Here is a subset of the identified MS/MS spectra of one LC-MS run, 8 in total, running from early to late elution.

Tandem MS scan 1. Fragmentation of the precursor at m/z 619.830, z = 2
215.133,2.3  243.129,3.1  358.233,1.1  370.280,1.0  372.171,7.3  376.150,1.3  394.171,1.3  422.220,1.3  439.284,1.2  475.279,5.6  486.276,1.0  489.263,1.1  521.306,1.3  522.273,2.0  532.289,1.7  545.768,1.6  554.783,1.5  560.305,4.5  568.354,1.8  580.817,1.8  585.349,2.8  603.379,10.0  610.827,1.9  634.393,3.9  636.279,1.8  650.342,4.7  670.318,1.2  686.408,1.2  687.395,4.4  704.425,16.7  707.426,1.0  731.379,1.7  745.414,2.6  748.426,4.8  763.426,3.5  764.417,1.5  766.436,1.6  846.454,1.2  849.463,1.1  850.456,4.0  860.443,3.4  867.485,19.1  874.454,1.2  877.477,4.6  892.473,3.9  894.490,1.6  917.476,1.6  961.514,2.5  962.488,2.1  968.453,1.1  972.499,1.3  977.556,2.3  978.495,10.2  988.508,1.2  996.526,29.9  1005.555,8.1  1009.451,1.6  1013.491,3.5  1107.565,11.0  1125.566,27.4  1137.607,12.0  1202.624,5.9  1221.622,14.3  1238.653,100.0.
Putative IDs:
1. LEEYTKKLNT, probability 99%
Modified residues: none; Cleavages seen: 9 of 9; From protein: Apolipoprotein A-I (APOA1, P02647); Neutral mass: 1237.645 Da
Peak labels:
215.133,2.3[a2]  243.129,3.1[b2]  358.233,1.1[?]  370.280,1.0[KKL internal]  372.171,7.3[b3]  376.150,1.3[?]  394.171,1.3[?]  422.220,1.3[?]  439.284,1.2[?]  475.279,5.6[y4]  486.276,1.0[?]  489.263,1.1[?]  521.306,1.3[YTKK internal]  522.273,2.0[?]  532.289,1.7[?]  545.768,1.6[?]  554.783,1.5[y9-NH3++]  560.305,4.5[b9++]  568.354,1.8[?]  580.817,1.8[?]  585.349,2.8[?]  603.379,10.0[y5]  610.827,1.9[parent-H2O++]  634.393,3.9[?]  636.279,1.8[b5]  650.342,4.7[?]  670.318,1.2[?]  686.408,1.2[y6-H2O]  687.395,4.4[y6-NH3]  704.425,16.7[y6]  707.426,1.0[?]  731.379,1.7[?]  745.414,2.6[?]  748.426,4.8[?]  763.426,3.5[?]  764.417,1.5[?]  766.436,1.6[?]  846.454,1.2[?]  849.463,1.1[y7-H2O]  850.456,4.0[y7-NH3]  860.443,3.4[?]  867.485,19.1[y7]  874.454,1.2[b7-H2O]  877.477,4.6[?]  892.473,3.9[b7]  894.490,1.6[?]  917.476,1.6[?]  961.514,2.5[?]  962.488,2.1[?]  968.453,1.1[?]  972.499,1.3[?]  977.556,2.3[a8]  978.495,10.2[y8-H2O]  988.508,1.2[b8-NH3]  996.526,29.9[y8]  1005.555,8.1[b8]  1009.451,1.6[?]  1013.491,3.5[?]  1107.565,11.0[y9-H2O]  1125.566,27.4[y9]  1137.607,12.0[?]  1202.624,5.9[?]  1221.622,14.3[?]  1238.653,100.0[parent].

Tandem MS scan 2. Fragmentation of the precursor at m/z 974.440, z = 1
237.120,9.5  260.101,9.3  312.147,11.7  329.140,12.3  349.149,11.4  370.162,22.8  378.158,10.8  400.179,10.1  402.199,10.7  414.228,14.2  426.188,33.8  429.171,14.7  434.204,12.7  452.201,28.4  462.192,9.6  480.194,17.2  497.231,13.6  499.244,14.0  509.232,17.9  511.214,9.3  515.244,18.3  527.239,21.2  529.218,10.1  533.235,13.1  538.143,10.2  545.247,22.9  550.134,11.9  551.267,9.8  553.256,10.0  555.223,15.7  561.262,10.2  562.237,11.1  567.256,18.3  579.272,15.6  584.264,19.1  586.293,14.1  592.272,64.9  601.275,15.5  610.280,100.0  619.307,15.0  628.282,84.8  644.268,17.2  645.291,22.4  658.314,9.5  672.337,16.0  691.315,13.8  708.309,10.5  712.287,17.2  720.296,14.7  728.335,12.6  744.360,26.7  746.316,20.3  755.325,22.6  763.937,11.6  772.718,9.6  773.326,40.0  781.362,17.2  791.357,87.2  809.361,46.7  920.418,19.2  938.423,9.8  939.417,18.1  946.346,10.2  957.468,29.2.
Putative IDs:
1. ETVGGTTYF, probability 99%
Modified residues: none; Cleavages seen: 5 of 8; From protein: PAN2-PAN3 deadenylation complex subunit PAN3 (PAN3, Q58A45); Neutral mass: 973.433 Da
Peak labels:
237.120,9.5[?]  260.101,9.3[?]  312.147,11.7[?]  329.140,12.3[y2]  349.149,11.4[?]  370.162,22.8[?]  378.158,10.8[?]  400.179,10.1[?]  402.199,10.7[?]  414.228,14.2[?]  426.188,33.8[b5-H2O]  429.171,14.7[?]  434.204,12.7[?]  452.201,28.4[?]  462.192,9.6[?]  480.194,17.2[?]  497.231,13.6[?]  499.244,14.0[?]  509.232,17.9[?]  511.214,9.3[?]  515.244,18.3[?]  527.239,21.2[b6-H2O]  529.218,10.1[?]  533.235,13.1[?]  538.143,10.2[?]  545.247,22.9[b6]  550.134,11.9[?]  551.267,9.8[?]  553.256,10.0[?]  555.223,15.7[?]  561.262,10.2[?]  562.237,11.1[?]  567.256,18.3[?]  579.272,15.6[?]  584.264,19.1[?]  586.293,14.1[?]  592.272,64.9[?]  601.275,15.5[?]  610.280,100.0[?]  619.307,15.0[?]  628.282,84.8[b7-H2O]  644.268,17.2[?]  645.291,22.4[y6]  658.314,9.5[?]  672.337,16.0[?]  691.315,13.8[?]  708.309,10.5[?]  712.287,17.2[?]  720.296,14.7[?]  728.335,12.6[?]  744.360,26.7[y7]  746.316,20.3[?]  755.325,22.6[?]  763.937,11.6[?]  772.718,9.6[?]  773.326,40.0[?]  781.362,17.2[a8]  791.357,87.2[b8-H2O]  809.361,46.7[b8]  920.418,19.2[?]  938.423,9.8[?]  939.417,18.1[?]  946.346,10.2[?]  957.468,29.2[?].

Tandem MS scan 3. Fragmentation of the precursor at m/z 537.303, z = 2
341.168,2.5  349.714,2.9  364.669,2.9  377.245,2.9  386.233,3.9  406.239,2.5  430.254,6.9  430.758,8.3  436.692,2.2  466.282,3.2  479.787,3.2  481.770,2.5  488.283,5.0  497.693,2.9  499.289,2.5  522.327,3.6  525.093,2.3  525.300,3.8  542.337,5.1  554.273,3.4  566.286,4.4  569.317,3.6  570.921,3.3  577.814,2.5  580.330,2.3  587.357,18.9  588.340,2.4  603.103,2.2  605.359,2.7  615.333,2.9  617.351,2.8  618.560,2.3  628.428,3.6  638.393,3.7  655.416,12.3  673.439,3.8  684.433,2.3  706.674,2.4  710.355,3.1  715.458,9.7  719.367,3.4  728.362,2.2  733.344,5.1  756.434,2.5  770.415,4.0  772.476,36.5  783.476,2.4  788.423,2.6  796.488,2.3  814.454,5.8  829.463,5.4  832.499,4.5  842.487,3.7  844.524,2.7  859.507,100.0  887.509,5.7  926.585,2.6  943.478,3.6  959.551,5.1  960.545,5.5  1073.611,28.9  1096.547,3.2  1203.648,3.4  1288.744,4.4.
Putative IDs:
1. DVSGKLRIW, probability 99%
Modified residues: none; Cleavages seen: 6 of 8; From protein: WD repeat-containing protein 1 (WDR1, O75083); Neutral mass: 1072.591 Da
Peak labels:
341.168,2.5[?]  349.714,2.9[y5-NH3++]  364.669,2.9[?]  377.245,2.9[?]  386.233,3.9[SGKL internal]  406.239,2.5[?]  430.254,6.9[y7++]  430.758,8.3[?]  436.692,2.2[?]  466.282,3.2[?]  479.787,3.2[y8++]  481.770,2.5[?]  488.283,5.0[?]  497.693,2.9[?]  499.289,2.5[?]  522.327,3.6[?]  525.093,2.3[?]  525.300,3.8[?]  542.337,5.1[?]  554.273,3.4[?]  566.286,4.4[?]  569.317,3.6[?]  570.921,3.3[?]  577.814,2.5[?]  580.330,2.3[?]  587.357,18.9[y4]  588.340,2.4[?]  603.103,2.2[?]  605.359,2.7[?]  615.333,2.9[?]  617.351,2.8[?]  618.560,2.3[?]  628.428,3.6[?]  638.393,3.7[?]  655.416,12.3[?]  673.439,3.8[?]  684.433,2.3[?]  706.674,2.4[?]  710.355,3.1[?]  715.458,9.7[y5]  719.367,3.4[?]  728.362,2.2[?]  733.344,5.1[?]  756.434,2.5[b7]  770.415,4.0[?]  772.476,36.5[y6]  783.476,2.4[?]  788.423,2.6[?]  796.488,2.3[?]  814.454,5.8[?]  829.463,5.4[?]  832.499,4.5[?]  842.487,3.7[y7-NH3]  844.524,2.7[?]  859.507,100.0[y7]  887.509,5.7[?]  926.585,2.6[?]  943.478,3.6[?]  959.551,5.1[?]  960.545,5.5[?]  1073.611,28.9[parent]  1096.547,3.2[?]  1203.648,3.4[?]  1288.744,4.4[?].

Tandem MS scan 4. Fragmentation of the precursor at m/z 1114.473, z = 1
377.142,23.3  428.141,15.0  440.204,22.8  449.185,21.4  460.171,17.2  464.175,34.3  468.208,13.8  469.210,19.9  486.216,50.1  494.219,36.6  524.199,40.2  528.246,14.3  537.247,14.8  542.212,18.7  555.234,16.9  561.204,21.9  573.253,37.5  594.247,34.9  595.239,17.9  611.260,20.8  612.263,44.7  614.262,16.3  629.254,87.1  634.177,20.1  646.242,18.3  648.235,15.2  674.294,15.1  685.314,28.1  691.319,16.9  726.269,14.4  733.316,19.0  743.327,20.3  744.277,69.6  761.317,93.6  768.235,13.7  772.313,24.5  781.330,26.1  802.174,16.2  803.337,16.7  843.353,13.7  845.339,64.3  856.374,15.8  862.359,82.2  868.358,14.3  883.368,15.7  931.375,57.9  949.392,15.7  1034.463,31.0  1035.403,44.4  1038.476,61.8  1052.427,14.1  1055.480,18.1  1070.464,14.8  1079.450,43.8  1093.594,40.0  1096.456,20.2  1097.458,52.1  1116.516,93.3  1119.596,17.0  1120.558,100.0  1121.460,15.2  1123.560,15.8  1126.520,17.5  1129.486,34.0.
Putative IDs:
1. EENISGMTSF, probability 99%
Modified residues: none; Cleavages seen: 6 of 9; From protein: E3 ubiquitin-protein ligase MYCBP2 (MYCBP2, O75592); Neutral mass: 1113.466 Da
Peak labels:
377.142,23.3[SGMT internal]  428.141,15.0[?]  440.204,22.8[?]  449.185,21.4[?]  460.171,17.2[?]  464.175,34.3[?]  468.208,13.8[?]  469.210,19.9[?]  486.216,50.1[b4]  494.219,36.6[?]  524.199,40.2[y5-H2O]  528.246,14.3[?]  537.247,14.8[?]  542.212,18.7[y5]  555.234,16.9[b5-H2O]  561.204,21.9[?]  573.253,37.5[b5]  594.247,34.9[?]  595.239,17.9[?]  611.260,20.8[y6-H2O]  612.263,44.7[b6-H2O]  614.262,16.3[?]  629.254,87.1[y6]  634.177,20.1[?]  646.242,18.3[?]  648.235,15.2[?]  674.294,15.1[?]  685.314,28.1[?]  691.319,16.9[?]  726.269,14.4[?]  733.316,19.0[a7]  743.327,20.3[b7-H2O]  744.277,69.6[b7-NH3]  761.317,93.6[b7]  768.235,13.7[?]  772.313,24.5[?]  781.330,26.1[?]  802.174,16.2[?]  803.337,16.7[?]  843.353,13.7[?]  845.339,64.3[b8-NH3]  856.374,15.8[y8]  862.359,82.2[b8]  868.358,14.3[?]  883.368,15.7[?]  931.375,57.9[b9-H2O]  949.392,15.7[b9]  1034.463,31.0[?]  1035.403,44.4[?]  1038.476,61.8[?]  1052.427,14.1[?]  1055.480,18.1[?]  1070.464,14.8[?]  1079.450,43.8[?]  1093.594,40.0[?]  1096.456,20.2[parent-H2O]  1097.458,52.1[parent-NH3]  1116.516,93.3[?]  1119.596,17.0[?]  1120.558,100.0[?]  1121.460,15.2[?]  1123.560,15.8[?]  1126.520,17.5[?]  1129.486,34.0[?].

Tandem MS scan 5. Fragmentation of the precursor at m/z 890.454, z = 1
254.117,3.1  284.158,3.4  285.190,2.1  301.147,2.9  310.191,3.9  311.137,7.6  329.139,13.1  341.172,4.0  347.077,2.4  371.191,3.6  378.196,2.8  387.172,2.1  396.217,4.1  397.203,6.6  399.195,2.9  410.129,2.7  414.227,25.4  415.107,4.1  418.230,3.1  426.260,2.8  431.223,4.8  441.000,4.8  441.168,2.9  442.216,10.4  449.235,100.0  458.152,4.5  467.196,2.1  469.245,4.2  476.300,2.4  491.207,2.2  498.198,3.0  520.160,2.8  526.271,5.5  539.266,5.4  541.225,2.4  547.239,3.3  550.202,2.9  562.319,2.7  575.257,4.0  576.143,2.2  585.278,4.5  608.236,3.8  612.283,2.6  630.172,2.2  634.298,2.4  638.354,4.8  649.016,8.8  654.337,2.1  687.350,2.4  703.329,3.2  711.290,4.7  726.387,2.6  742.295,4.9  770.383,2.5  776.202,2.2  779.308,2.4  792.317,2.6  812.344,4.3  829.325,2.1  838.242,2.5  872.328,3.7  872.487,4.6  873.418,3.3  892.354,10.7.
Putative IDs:
1. EAAGIPVSF, probability 85%
2. EAQLPAVY, probability 10%
The evidence is split between these peptides.
Modified residues: none; Cleavages seen: 4 of 8; From protein: Histone deacetylase 4 (HDAC4, P56524); Neutral mass: 889.447 Da
Peak labels, assuming the first:
254.117,3.1[?]  284.158,3.4[PVS internal]  285.190,2.1[?]  301.147,2.9[a4]  310.191,3.9[?]  311.137,7.6[b4-H2O]  329.139,13.1[b4]  341.172,4.0[?]  347.077,2.4[?]  371.191,3.6[?]  378.196,2.8[?]  387.172,2.1[?]  396.217,4.1[?]  397.203,6.6[?]  399.195,2.9[?]  410.129,2.7[?]  414.227,25.4[a5]  415.107,4.1[?]  418.230,3.1[?]  426.260,2.8[?]  431.223,4.8[y4-H2O]  441.000,4.8[?]  441.168,2.9[?]  442.216,10.4[b5]  449.235,100.0[y4]  458.152,4.5[?]  467.196,2.1[?]  469.245,4.2[?]  476.300,2.4[?]  491.207,2.2[?]  498.198,3.0[?]  520.160,2.8[?]  526.271,5.5[?]  539.266,5.4[b6]  541.225,2.4[?]  547.239,3.3[?]  550.202,2.9[?]  562.319,2.7[y5]  575.257,4.0[?]  576.143,2.2[?]  585.278,4.5[?]  608.236,3.8[?]  612.283,2.6[?]  630.172,2.2[?]  634.298,2.4[?]  638.354,4.8[b7]  649.016,8.8[?]  654.337,2.1[?]  687.350,2.4[?]  703.329,3.2[?]  711.290,4.7[?]  726.387,2.6[?]  742.295,4.9[?]  770.383,2.5[?]  776.202,2.2[?]  779.308,2.4[?]  792.317,2.6[?]  812.344,4.3[?]  829.325,2.1[?]  838.242,2.5[?]  872.328,3.7[?]  872.487,4.6[?]  873.418,3.3[parent-NH3]  892.354,10.7[?].

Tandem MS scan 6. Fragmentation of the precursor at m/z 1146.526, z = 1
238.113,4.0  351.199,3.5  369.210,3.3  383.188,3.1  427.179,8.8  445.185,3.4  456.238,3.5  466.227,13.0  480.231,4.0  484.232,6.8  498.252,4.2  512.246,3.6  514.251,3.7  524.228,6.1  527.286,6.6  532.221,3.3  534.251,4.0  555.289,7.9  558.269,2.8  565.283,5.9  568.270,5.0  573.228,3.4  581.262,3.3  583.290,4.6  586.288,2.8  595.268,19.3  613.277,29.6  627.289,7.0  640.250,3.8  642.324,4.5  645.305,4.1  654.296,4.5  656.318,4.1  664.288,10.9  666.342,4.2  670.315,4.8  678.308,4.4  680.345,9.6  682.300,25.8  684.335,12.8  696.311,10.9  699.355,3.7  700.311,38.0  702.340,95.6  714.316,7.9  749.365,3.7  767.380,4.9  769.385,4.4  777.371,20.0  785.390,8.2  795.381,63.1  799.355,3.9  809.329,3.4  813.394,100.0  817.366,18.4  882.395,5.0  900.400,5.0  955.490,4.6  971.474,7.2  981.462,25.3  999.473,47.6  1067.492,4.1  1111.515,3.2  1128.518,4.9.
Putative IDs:
1. ETVDPASLWE, probability 99%
Modified residues: none; Cleavages seen: 6 of 9; From protein: Fascin (FSCN1, Q16658); Neutral mass: 1145.519 Da
Peak labels:
238.113,4.0[?]  351.199,3.5[?]  369.210,3.3[PASL internal]  383.188,3.1[VDPA internal]  427.179,8.8[?]  445.185,3.4[b4]  456.238,3.5[?]  466.227,13.0[?]  480.231,4.0[?]  484.232,6.8[?]  498.252,4.2[?]  512.246,3.6[?]  514.251,3.7[?]  524.228,6.1[b5-H2O]  527.286,6.6[?]  532.221,3.3[?]  534.251,4.0[y4]  555.289,7.9[PASLW internal]  558.269,2.8[?]  565.283,5.9[?]  568.270,5.0[?]  573.228,3.4[?]  581.262,3.3[?]  583.290,4.6[?]  586.288,2.8[?]  595.268,19.3[b6-H2O]  613.277,29.6[b6]  627.289,7.0[?]  640.250,3.8[?]  642.324,4.5[?]  645.305,4.1[?]  654.296,4.5[?]  656.318,4.1[?]  664.288,10.9[?]  666.342,4.2[?]  670.315,4.8[?]  678.308,4.4[?]  680.345,9.6[?]  682.300,25.8[b7-H2O]  684.335,12.8[y6-H2O]  696.311,10.9[?]  699.355,3.7[?]  700.311,38.0[b7]  702.340,95.6[y6]  714.316,7.9[?]  749.365,3.7[?]  767.380,4.9[?]  769.385,4.4[?]  777.371,20.0[?]  785.390,8.2[a8]  795.381,63.1[b8-H2O]  799.355,3.9[y7-H2O]  809.329,3.4[?]  813.394,100.0[b8]  817.366,18.4[y7]  882.395,5.0[?]  900.400,5.0[?]  955.490,4.6[?]  971.474,7.2[a9]  981.462,25.3[b9-H2O]  999.473,47.6[b9]  1067.492,4.1[?]  1111.515,3.2[?]  1128.518,4.9[parent-H2O].

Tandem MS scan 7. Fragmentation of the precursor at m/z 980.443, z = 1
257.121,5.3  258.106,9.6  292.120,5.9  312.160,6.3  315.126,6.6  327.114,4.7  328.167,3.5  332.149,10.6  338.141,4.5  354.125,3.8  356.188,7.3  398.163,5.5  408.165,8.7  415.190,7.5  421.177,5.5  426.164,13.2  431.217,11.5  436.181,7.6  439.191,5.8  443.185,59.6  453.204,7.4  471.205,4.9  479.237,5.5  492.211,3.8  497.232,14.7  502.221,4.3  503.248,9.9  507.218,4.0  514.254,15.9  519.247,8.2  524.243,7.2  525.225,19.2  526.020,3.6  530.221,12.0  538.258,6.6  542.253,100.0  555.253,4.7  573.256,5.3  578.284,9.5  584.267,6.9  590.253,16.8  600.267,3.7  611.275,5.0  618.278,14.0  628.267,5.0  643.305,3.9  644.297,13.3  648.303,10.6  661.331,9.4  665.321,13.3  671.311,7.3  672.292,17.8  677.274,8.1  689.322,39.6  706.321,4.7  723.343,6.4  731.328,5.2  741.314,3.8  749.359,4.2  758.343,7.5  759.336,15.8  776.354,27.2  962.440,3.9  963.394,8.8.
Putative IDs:
1. DAAGQVFSW, probability 99%
Modified residues: none; Cleavages seen: 6 of 8; From protein: RCC1 domain-containing protein 1 (RCCD1, A6NED2); Neutral mass: 979.436 Da
Peak labels:
257.121,5.3[AGQ internal]  258.106,9.6[b3]  292.120,5.9[y2]  312.160,6.3[?]  315.126,6.6[b4]  327.114,4.7[?]  328.167,3.5[?]  332.149,10.6[?]  338.141,4.5[?]  354.125,3.8[?]  356.188,7.3[AGQV internal]  398.163,5.5[?]  408.165,8.7[?]  415.190,7.5[a5]  421.177,5.5[y3-H2O]  426.164,13.2[b5-NH3]  431.217,11.5[?]  436.181,7.6[?]  439.191,5.8[y3]  443.185,59.6[b5]  453.204,7.4[?]  471.205,4.9[?]  479.237,5.5[?]  492.211,3.8[?]  497.232,14.7[?]  502.221,4.3[?]  503.248,9.9[?]  507.218,4.0[?]  514.254,15.9[a6]  519.247,8.2[?]  524.243,7.2[b6-H2O]  525.225,19.2[b6-NH3]  526.020,3.6[?]  530.221,12.0[?]  538.258,6.6[y4]  542.253,100.0[b6]  555.253,4.7[?]  573.256,5.3[?]  578.284,9.5[?]  584.267,6.9[?]  590.253,16.8[?]  600.267,3.7[?]  611.275,5.0[?]  618.278,14.0[?]  628.267,5.0[?]  643.305,3.9[?]  644.297,13.3[?]  648.303,10.6[y5-H2O]  661.331,9.4[a7]  665.321,13.3[?]  671.311,7.3[b7-H2O]  672.292,17.8[b7-NH3]  677.274,8.1[?]  689.322,39.6[b7]  706.321,4.7[y6-NH3]  723.343,6.4[y6]  731.328,5.2[?]  741.314,3.8[?]  749.359,4.2[?]  758.343,7.5[b8-H2O]  759.336,15.8[b8-NH3]  776.354,27.2[b8]  962.440,3.9[parent-H2O]  963.394,8.8[parent-NH3].

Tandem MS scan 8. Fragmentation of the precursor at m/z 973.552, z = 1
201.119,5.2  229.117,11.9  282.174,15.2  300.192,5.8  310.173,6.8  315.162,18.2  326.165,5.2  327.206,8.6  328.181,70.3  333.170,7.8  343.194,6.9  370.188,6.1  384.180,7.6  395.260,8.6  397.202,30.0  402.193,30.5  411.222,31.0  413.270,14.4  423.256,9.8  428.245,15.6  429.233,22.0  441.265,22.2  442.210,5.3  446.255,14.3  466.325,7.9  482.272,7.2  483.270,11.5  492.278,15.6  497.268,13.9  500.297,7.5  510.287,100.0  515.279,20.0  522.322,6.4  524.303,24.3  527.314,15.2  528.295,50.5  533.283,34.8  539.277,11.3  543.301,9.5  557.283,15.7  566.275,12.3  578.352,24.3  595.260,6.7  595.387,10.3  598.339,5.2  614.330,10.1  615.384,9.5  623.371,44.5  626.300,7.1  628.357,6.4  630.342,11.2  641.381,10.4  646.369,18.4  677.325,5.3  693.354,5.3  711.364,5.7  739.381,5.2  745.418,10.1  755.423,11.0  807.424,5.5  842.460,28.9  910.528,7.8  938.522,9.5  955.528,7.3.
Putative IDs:
1. EVVISINSL, probability 99%
Modified residues: none; Cleavages seen: 7 of 8; From protein: Neutral alpha-glucosidase C (GANC, Q8TET4); Neutral mass: 972.545 Da
Peak labels:
201.119,5.2[a2]  229.117,11.9[b2]  282.174,15.2[?]  300.192,5.8[a3]  310.173,6.8[?]  315.162,18.2[y3-H2O]  326.165,5.2[?]  327.206,8.6[?]  328.181,70.3[b3]  333.170,7.8[y3]  343.194,6.9[?]  370.188,6.1[?]  384.180,7.6[?]  395.260,8.6[?]  397.202,30.0[?]  402.193,30.5[SINS internal]  411.222,31.0[?]  413.270,14.4[a4]  423.256,9.8[b4-H2O]  428.245,15.6[y4-H2O]  429.233,22.0[y4-NH3]  441.265,22.2[b4]  442.210,5.3[?]  446.255,14.3[y4]  466.325,7.9[?]  482.272,7.2[?]  483.270,11.5[?]  492.278,15.6[?]  497.268,13.9[?]  500.297,7.5[a5]  510.287,100.0[b5-H2O]  515.279,20.0[y5-H2O]  522.322,6.4[?]  524.303,24.3[?]  527.314,15.2[?]  528.295,50.5[b5]  533.283,34.8[y5]  539.277,11.3[?]  543.301,9.5[?]  557.283,15.7[?]  566.275,12.3[?]  578.352,24.3[?]  595.260,6.7[?]  595.387,10.3[?]  598.339,5.2[?]  614.330,10.1[?]  615.384,9.5[?]  623.371,44.5[b6-H2O]  626.300,7.1[?]  628.357,6.4[y6-H2O]  630.342,11.2[?]  641.381,10.4[b6]  646.369,18.4[y6]  677.325,5.3[?]  693.354,5.3[?]  711.364,5.7[?]  739.381,5.2[?]  745.418,10.1[y7]  755.423,11.0[b7]  807.424,5.5[?]  842.460,28.9[b8]  910.528,7.8[?]  938.522,9.5[?]  955.528,7.3[parent-H2O].

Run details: Sample: Homo sapiens. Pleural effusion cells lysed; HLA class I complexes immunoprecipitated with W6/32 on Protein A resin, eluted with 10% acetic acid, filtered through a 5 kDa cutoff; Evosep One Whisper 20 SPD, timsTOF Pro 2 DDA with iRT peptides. Sample details: material: pleural effusion cells; clinical group: epithelioid malignant pleural mesothelioma; extract: HLA class I peptides (W6/32 immunoprecipitation). Measurement was carried out with no protease digestion. Instrument: Bruker Daltonics timsTOF series.